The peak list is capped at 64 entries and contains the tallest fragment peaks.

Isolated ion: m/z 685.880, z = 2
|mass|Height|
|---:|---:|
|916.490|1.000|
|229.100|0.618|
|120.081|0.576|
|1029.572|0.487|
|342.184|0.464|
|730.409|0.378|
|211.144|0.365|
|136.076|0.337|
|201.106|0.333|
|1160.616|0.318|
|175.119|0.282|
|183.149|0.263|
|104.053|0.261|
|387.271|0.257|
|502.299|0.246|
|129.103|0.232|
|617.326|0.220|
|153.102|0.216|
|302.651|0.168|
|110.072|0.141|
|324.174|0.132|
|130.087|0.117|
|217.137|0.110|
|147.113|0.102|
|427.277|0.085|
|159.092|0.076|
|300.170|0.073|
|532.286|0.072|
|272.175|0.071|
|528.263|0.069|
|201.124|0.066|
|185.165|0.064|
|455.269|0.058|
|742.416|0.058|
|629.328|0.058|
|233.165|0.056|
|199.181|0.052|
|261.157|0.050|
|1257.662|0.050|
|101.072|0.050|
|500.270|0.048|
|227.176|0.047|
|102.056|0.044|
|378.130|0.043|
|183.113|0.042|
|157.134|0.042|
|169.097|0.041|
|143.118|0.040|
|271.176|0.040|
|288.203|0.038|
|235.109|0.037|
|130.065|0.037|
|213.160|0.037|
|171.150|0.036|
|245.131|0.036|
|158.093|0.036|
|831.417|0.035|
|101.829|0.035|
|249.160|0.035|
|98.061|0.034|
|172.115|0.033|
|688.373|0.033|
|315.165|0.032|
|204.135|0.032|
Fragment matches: 175.12 -> y1 +R; 288.20 -> y2 +I; 387.27 -> y3 +V; 502.30 -> y4 +D; 617.33 -> y5 +D; 730.41 -> y6 +I; 916.49 -> y7 +W; 1029.57 -> y8 +I; 1160.62 -> y9 +M; 1257.66 -> y10 +P; 211.14 -> b2 +LP; 342.18 -> b3 +M; 455.27 -> b4 +I; 158.09 -> y1-NH3; 271.18 -> y2-NH3; 324.17 -> b3-H2O; 183.15 -> a2; 427.28 -> a4; 185.17 -> internal VI-CO; 201.11 -> internal PM-CO; 213.16 -> internal VI; 217.14 -> internal MI-CO; 229.10 -> internal PM; 245.13 -> internal MI; 272.18 -> internal IW-CO; 300.17 -> internal IW; 528.26 -> internal PMIW; 104.05 -> imm M; 159.09 -> imm W
Peptide matches:
1) LPMIWIDDVIR: almost certain
Calculated mass: 1369.7428 Da; Bond coverage: 10 of 10; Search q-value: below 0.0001; From protein: L-threonine 3-dehydrogenase, mitochondrial (EmuJ_000511900, A0A068Y017); Location: 249-259; Organism: Echinococcus multilocularis; Order not shown by the fragments: none

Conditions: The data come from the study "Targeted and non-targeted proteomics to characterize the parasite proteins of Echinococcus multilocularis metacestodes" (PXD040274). Species: Echinococcus multilocularis. The sample: material: metacestode vesicle tissue; method: nanoLC C18, Q Exactive, data-dependent label-free. Proteins were digested with trypsin. Fragmentation: HCD.